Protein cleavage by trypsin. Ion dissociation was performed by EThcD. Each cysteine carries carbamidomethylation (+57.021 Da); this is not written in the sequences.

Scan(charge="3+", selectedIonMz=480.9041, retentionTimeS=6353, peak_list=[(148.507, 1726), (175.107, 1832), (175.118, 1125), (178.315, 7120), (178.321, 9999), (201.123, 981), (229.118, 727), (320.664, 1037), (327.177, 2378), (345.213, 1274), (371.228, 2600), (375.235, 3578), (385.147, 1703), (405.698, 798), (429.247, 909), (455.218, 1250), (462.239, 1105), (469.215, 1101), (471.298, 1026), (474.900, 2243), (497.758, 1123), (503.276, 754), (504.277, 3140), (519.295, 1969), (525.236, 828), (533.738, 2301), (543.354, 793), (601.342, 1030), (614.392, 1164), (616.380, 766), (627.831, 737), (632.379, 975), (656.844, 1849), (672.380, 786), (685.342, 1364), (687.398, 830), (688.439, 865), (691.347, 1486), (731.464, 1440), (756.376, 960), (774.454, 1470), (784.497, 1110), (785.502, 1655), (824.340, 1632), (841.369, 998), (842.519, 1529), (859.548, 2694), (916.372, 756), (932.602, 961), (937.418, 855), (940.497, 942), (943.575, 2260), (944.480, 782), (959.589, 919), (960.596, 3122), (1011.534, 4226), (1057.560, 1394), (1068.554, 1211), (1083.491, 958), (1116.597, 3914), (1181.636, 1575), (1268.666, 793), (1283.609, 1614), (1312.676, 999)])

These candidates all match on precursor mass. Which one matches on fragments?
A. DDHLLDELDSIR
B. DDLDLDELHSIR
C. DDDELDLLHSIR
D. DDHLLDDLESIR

D, that is, DDHLLDDLESIR.

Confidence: 0.99
Peak assignments: y3 = 375.235, y4 = 504.277, b9++ = 533.738, prec-H2O+++ = 474.900, c3 = 385.147, b7 = 824.340, c11 = 1283.609, z9 = 1057.560, y1 = 175.118, b8++ = 469.215, z5 = 601.342, c7 = 841.369, c9 = 1083.491, b8 = 937.418, z8 = 944.480